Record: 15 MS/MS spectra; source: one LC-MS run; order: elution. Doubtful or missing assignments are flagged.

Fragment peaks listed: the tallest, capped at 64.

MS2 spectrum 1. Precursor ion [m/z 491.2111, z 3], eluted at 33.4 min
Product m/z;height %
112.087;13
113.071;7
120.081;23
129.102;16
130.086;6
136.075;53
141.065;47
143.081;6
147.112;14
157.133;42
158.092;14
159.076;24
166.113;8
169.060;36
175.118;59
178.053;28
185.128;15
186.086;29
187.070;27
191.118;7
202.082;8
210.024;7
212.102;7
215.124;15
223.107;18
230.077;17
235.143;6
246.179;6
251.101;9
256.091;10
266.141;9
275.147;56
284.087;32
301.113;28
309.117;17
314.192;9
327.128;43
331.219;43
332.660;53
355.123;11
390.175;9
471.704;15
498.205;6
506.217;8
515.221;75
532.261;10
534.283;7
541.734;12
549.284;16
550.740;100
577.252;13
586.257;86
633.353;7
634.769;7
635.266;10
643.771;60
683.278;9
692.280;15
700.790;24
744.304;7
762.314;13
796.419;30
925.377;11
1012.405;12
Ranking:
1) ANDAASYDDW(+31.99)RR (90%)
Bonds covered: 11 of 11 | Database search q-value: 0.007 | Order taken from the database: none
Labelled peaks:
- Imm-R-NH3, 112.087
- Imm-Y, 136.075
- int. AS-H2O, 141.065
- int. AA, 143.081
- a2, 158.092
- int. AS, 159.076
- y2++, 166.113
- b2-NH3, 169.060
- y1, 175.118
- b2, 186.086
- int. DA, 187.070
- int. ND-CO, 202.082
- int. SY-CO, 223.107
- int. ND, 230.077
- int. SY, 251.101
- y3++, 275.147
- b3-NH3, 284.087
- b3, 301.113
- y2-NH3, 314.192
- y2, 331.219
- y4++, 332.660
- b4-NH3, 355.123
- y5++, 390.175
- y6++, 471.704
- y7-H2O++, 506.217
- y7++, 515.221
- y3-NH3, 532.261
- y8-H2O++, 541.734
- y3, 549.284
- y8++, 550.740
- y9-H2O++, 577.252
- y9++, 586.257
- y10-H2O++, 634.769
- y10-H2O++ isotope, 635.266
- y10++, 643.771
- y11-NH3++, 692.280
- y11++, 700.790
- y5-NH3, 762.314
- y6-NH3, 925.377
- y7-NH3, 1012.405

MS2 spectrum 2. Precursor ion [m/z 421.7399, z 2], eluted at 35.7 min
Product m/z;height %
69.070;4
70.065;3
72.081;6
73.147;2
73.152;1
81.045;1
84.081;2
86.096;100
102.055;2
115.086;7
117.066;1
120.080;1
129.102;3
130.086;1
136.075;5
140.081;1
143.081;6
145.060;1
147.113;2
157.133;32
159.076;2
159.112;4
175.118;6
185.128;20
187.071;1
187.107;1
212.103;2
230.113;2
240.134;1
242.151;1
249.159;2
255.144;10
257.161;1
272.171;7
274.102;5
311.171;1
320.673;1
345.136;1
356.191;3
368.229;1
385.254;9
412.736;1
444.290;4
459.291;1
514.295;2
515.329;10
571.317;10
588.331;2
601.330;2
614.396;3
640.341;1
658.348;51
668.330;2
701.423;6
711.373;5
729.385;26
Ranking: no reliable match

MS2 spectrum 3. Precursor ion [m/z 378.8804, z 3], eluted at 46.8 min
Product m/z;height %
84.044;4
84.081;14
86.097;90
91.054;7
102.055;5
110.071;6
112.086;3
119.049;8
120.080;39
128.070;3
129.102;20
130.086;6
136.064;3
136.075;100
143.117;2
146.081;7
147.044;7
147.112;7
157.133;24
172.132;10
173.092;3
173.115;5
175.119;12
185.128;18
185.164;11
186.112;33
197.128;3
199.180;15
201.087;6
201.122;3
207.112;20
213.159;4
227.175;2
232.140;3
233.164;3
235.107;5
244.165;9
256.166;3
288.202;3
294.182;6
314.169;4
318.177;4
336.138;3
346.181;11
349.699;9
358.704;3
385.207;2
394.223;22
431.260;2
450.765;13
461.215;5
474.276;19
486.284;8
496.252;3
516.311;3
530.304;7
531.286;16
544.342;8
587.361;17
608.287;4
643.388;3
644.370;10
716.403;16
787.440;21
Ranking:
1) YALAEVK(+14.02)NGR (25%)
2) YALAE(+14.02)VKNGR (20%)
Labelled peaks (top candidate):
- Imm-E-H2O, 84.044
- Imm-L/I, 86.097
- Imm-E, 102.055
- Imm-R-NH3, 112.086
- Imm-Y, 136.075
- int. AL-CO, 157.133
- int. AE-CO, 173.092
- y1, 175.119
- int. AL, 185.128
- int. AE, 201.087
- a2, 207.112
- y2, 232.140
- b2, 235.107
- int. ALA, 256.166
- y5++, 294.182
- int. LAE, 314.169
- y3, 346.181
- y6-H2O++, 349.699
- y6++, 358.704
- int. ALAE, 385.207
- y7++, 394.223
- y8++, 450.765
- y9++, 486.284
- y5, 587.361
- y6, 716.403
- y7, 787.440

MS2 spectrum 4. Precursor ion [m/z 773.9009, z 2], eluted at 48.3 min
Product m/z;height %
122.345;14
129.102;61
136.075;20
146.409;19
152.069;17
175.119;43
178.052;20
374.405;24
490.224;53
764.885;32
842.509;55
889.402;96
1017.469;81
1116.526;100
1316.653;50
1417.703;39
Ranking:
1) KTSIVQGVQDAEDR as its M+1 isotope (99%)
Bonds covered: 7 of 13 | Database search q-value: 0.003 | Order taken from the database: S3-I4, G7-D10, A11-D13
Labelled peaks:
- y1, 175.119
- y4, 490.224
- p-NH3++, 764.885
- y8, 889.402
- y9, 1017.469
- y10, 1116.526
- y12, 1316.653
- y13, 1417.703

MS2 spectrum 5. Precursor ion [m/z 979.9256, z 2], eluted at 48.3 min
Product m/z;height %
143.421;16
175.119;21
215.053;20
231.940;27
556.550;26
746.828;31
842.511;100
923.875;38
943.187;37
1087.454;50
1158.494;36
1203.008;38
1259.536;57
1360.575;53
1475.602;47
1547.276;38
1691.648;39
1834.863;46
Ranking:
1) IPDSADTTATSTNC(+57.02)AYDR (90%)
Bonds covered: 6 of 17 | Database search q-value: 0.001 | Termini: one end was not made by the enzyme | Order taken from the database: I1-A5, T10-D17
Labelled peaks:
- y1, 175.119
- y9, 1087.454
- y10, 1158.494
- y11, 1259.536
- y12, 1360.575
- y13, 1475.602

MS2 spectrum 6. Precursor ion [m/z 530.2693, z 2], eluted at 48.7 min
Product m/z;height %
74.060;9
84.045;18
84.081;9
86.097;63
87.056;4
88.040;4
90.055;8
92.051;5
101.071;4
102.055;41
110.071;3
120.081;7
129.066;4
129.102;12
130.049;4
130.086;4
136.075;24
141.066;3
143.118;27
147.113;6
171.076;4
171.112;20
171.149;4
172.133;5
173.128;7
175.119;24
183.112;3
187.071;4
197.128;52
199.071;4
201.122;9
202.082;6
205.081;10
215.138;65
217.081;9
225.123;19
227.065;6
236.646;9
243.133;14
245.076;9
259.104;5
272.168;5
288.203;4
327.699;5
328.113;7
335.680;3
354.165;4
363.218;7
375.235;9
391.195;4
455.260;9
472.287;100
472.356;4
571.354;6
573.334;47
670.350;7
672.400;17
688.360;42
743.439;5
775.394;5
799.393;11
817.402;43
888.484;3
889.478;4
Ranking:
1) ELEDTPSVR(+14.02) (25%)
Labelled peaks:
- Imm-T, 74.060
- Imm-E-H2O, 84.045
- Imm-L/I, 86.097
- Imm-D, 88.040
- a1, 102.055
- int. DT-H2O, 199.071
- a2, 215.138
- int. DT, 217.081
- b2-H2O, 225.123
- int. ED-H2O, 227.065
- y4++, 236.646
- b2, 243.133
- int. ED, 245.076
- y2, 288.203
- y6-H2O++, 335.680
- b3-H2O, 354.165
- y3, 375.235
- y4-NH3, 455.260
- y4, 472.287
- y5, 573.334
- y6-H2O, 670.350
- y6, 688.360
- y7-H2O, 799.393
- y7, 817.402

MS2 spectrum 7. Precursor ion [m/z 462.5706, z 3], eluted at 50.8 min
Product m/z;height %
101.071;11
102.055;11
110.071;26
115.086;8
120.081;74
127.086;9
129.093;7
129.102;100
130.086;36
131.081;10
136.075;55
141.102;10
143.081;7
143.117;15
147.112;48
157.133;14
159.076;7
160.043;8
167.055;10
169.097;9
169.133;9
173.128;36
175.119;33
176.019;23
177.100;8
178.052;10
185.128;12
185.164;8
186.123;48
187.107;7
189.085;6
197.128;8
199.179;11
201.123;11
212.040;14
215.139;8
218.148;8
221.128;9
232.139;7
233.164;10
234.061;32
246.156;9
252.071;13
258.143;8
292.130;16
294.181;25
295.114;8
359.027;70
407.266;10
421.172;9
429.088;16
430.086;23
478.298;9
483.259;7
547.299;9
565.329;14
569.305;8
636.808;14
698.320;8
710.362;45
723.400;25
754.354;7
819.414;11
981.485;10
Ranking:
1) IM(+31.99)KEEGTSALFK (85%)
Bonds covered: 8 of 11 | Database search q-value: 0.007 | Order taken from the database: M2-K3, G6-T7
Labelled peaks:
- Imm-E, 102.055
- Imm-F, 120.081
- y1-H2O, 129.102
- y1-NH3, 130.086
- y1, 147.112
- y2, 294.181
- y3, 407.266
- int. M(+31.99)KE, 421.172
- y4, 478.298
- y5, 565.329
- y11++, 636.808
- y7, 723.400
- y9, 981.485

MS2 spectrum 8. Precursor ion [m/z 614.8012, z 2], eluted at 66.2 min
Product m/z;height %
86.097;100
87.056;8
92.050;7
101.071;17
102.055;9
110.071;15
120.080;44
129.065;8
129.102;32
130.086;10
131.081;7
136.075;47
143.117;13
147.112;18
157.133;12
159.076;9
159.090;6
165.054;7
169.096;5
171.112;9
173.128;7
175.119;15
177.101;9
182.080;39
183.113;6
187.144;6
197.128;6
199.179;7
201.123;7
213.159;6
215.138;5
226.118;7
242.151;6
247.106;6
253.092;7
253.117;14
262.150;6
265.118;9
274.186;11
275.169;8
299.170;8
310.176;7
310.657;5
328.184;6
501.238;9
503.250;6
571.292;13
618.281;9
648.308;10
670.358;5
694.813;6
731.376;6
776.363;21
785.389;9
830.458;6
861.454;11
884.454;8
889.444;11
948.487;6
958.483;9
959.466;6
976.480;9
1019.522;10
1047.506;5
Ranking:
1) SREQFQLSAY (99%)
Bonds covered: 6 of 9 | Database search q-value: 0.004 | Termini: one end was not made by the enzyme | Order taken from the database: S1-Q4
Labelled peaks:
- Imm-L/I, 86.097
- Imm-Q, 101.071
- Imm-E, 102.055
- Imm-F, 120.080
- int. SA-CO, 131.081
- Imm-Y, 136.075
- int. SA, 159.076
- int. LS-CO, 173.128
- y1, 182.080
- int. LS-H2O, 183.113
- int. LS, 201.123
- int. QL, 242.151
- y2, 253.117
- b4, 501.238
- b5, 648.308
- b6, 776.363
- a7, 861.454
- b7, 889.444
- a8, 948.487
- b8, 976.480
- a9, 1019.522
- b9, 1047.506

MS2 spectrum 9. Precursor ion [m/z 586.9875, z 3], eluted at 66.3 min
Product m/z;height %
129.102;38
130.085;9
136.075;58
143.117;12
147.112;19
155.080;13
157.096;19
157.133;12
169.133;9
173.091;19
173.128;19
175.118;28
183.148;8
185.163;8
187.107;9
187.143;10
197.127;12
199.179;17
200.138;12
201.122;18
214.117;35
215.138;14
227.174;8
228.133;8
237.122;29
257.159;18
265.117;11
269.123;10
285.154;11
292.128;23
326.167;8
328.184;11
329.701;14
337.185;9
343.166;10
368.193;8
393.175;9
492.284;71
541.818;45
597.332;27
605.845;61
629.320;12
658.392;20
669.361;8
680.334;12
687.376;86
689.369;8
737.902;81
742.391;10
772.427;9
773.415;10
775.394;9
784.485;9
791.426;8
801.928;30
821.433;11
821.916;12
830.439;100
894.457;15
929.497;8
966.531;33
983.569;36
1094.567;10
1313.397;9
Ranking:
1) VGGATYQVPVEVR(+14.02)AE(+14.02)R (75%)
2) VGGATYQVPVE(+14.02)VRAE(+14.02)R (5%)
Labelled peaks (top candidate):
- a2, 129.102
- Imm-Y, 136.075
- int. AT-H2O, 155.080
- b2, 157.096
- int. VP-CO, 169.133
- int. AT, 173.091
- y1, 175.118
- int. VP, 197.127
- int. QV-CO, 200.138
- b3, 214.117
- int. QV, 228.133
- int. TY-CO, 237.122
- a4, 257.159
- int. TY, 265.117
- b4, 285.154
- int. YQ, 292.128
- int. PVE, 326.167
- int. VEV, 328.184
- y5++, 329.701
- b5-H2O, 368.193
- int. TYQ, 393.175
- y8++, 492.284
- y9++, 541.818
- y10-NH3++, 597.332
- y10++, 605.845
- y5, 658.392
- y11++, 687.376
- y12++, 737.902
- y13++, 773.415
- y14++, 801.928
- y15-H2O++, 821.433
- y15-NH3++, 821.916
- y15++, 830.439
- y8-NH3, 966.531
- y8, 983.569

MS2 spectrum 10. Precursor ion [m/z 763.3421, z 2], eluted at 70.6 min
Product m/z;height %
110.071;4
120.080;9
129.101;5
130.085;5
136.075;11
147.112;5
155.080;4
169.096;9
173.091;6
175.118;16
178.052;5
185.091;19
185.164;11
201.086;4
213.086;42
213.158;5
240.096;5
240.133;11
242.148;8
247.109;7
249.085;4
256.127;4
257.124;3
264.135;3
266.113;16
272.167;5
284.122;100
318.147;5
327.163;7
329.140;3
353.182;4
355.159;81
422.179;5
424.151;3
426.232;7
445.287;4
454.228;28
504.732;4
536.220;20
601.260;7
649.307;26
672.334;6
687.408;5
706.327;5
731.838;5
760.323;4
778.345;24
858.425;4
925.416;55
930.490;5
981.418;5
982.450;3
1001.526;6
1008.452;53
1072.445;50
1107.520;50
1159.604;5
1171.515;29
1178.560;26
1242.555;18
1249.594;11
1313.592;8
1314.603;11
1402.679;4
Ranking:
1) DPAAVM(+31.99)FEINAC(+57.02)R (40%)
Labelled peaks:
- Imm-F, 120.080
- int. PA, 169.096
- y1, 175.118
- a2, 185.091
- b2, 213.086
- int. PAA, 240.133
- int. AAV, 242.148
- a3, 256.127
- b3-H2O, 266.113
- b3, 284.122
- a4, 327.163
- b4, 355.159
- a5, 426.232
- b5, 454.228
- y8, 1072.445
- y9, 1171.515
- y10, 1242.555
- y11, 1313.592
- y11 isotope, 1314.603

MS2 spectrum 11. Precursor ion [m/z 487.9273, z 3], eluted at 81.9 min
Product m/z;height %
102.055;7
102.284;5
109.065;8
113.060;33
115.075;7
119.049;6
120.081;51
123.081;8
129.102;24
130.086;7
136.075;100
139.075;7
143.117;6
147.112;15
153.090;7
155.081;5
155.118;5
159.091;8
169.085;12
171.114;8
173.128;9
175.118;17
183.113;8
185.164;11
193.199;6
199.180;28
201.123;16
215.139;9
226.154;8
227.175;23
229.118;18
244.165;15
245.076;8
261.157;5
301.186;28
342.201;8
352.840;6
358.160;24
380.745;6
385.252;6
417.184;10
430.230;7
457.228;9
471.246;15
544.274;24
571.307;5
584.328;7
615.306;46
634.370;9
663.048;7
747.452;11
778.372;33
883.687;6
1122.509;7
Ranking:
1) LIIDEVYANEGPK as its M+1 isotope (99%)
Bonds covered: 9 of 12 | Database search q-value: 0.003 | Order taken from the database: I3-E5
Labelled peaks:
- Imm-E, 102.055
- y1-H2O, 129.102
- y1-NH3, 130.086
- Imm-Y, 136.075
- y1, 147.112
- int. GP, 155.081
- a2, 199.180
- int. ID-CO, 201.123
- y2-H2O, 226.154
- b2, 227.175
- int. ID, 229.118
- y2, 244.165
- int. DE, 245.076
- y3, 301.186
- int. IID, 342.201
- int. IDE, 358.160
- y4, 430.230
- int. IDEV, 457.228
- int. IIDE, 471.246
- y5, 544.274
- b5, 584.328
- y6, 615.306
- y7, 778.372

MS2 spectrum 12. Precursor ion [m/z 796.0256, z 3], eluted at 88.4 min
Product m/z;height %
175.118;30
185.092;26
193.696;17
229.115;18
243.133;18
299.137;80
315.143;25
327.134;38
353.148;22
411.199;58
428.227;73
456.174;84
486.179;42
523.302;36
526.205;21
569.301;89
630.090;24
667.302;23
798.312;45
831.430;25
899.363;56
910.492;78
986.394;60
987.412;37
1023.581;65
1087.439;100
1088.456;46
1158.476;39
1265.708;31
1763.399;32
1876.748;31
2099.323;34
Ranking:
1) QWLIPDSADTTATSTNC(+57.02)AYDR (90%)
Bonds covered: 8 of 20 | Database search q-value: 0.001 | Termini: one end was not made by the enzyme | Order taken from the database: Q1-W2, I4-T11, N16-D20
Labelled peaks:
- y1, 175.118
- b2, 315.143
- b3-NH3, 411.199
- b3, 428.227
- int. PDSAD, 486.179
- b4-H2O, 523.302
- y6, 798.312
- y7, 899.363
- y8, 986.394
- y9, 1087.439
- y10, 1158.476

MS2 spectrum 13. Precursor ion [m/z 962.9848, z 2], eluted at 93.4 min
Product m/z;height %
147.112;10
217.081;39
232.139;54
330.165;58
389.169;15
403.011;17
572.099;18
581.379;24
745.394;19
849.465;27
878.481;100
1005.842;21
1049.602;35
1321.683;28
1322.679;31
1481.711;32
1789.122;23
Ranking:
1) SELLC(+57.02)GTDGLPHLIADGR as its M+1 isotope (90%)
Bonds covered: 6 of 17 | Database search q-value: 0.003 | Order taken from the database: S1-E2, G6-L10, P11-D16, G17-R18
Labelled peaks:
- b2, 217.081
- y2, 232.139
- b3, 330.165
- y8, 878.481
- y13, 1321.683
- y13 isotope, 1322.679
- y14, 1481.711

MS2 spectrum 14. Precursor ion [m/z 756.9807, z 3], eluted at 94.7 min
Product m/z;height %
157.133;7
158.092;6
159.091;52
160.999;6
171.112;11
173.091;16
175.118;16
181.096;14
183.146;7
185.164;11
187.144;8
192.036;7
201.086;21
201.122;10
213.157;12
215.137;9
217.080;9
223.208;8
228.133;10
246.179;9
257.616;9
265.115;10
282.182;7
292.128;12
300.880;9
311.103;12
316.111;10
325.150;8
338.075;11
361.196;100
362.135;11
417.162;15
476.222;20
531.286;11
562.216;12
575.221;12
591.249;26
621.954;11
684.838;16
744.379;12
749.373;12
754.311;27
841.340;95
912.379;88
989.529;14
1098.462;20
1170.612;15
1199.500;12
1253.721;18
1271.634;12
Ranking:
1) AEDTYYQANNWASYDDWR as its M+1 isotope (99%)
Bonds covered: 11 of 17 | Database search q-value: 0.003 | Order taken from the database: A1-E2, Y5-N10
Labelled peaks:
- y1-NH3, 158.092
- Imm-W, 159.091
- a2, 173.091
- y1, 175.118
- b2, 201.086
- int. DT, 217.080
- int. TY, 265.115
- int. YQ, 292.128
- b3, 316.111
- y2, 361.196
- b4, 417.162
- y3, 476.222
- b5-H2O, 562.216
- y4, 591.249
- y5, 754.311
- y6, 841.340
- y7, 912.379
- y8, 1098.462

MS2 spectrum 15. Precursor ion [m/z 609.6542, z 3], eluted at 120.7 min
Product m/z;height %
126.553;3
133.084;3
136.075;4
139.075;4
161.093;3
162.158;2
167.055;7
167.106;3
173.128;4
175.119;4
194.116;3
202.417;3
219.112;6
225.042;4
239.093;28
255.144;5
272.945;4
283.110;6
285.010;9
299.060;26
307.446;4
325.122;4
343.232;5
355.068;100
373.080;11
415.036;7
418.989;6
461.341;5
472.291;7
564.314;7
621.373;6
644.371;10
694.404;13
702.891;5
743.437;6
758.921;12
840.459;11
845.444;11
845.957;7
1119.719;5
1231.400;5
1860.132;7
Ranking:
1) M(+15.99)YEFLDRLVTASLPR (99%)
Bonds covered: 7 of 14 | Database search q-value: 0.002 | Termini: one end was not made by the enzyme | Order taken from the database: F4-L8, T10-A11, S12-P14
Labelled peaks:
- Imm-Y, 136.075
- y1, 175.119
- y2-NH3, 255.144
- a2, 283.110
- y4, 472.291
- y6, 644.371
- y12++, 694.404
- y7, 743.437
- y13++, 758.921
- y14++, 840.459

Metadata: Metaproteomics of free-living bacterioplankton (0.2–3 µm) during a North Sea spring phytoplankton bloom, sampled at 7 am and 9 pm on three consecutive days to resolve semi-diurnal changes, plus single morning samples six days before and four days after to capture longer-term changes. Each filter was analysed in replicate by gel fractionation LC-MS/MS. Seawater sequentially filtered (10, 3, 0.2 µm); 0.2 µm filter proteins extracted, TCA precipitated, SDS-PAGE separated into 20 gel slices, in-gel trypsin digestion; label-free LC-MS/MS on Q Exactive. Conditions of this sample: organism: bacterioplankton community (unclassified bacteria); material: seawater, 0.2-3 µm filter fraction (free-living bacteria); setting: coastal North Sea, 1 m depth, spring phytoplankton bloom; time: sampling day 7; time of day: 9 pm (late); fraction: gel slice 19. enzyme=trypsin. Instrument and fragmentation method: Q Exactive, HCD.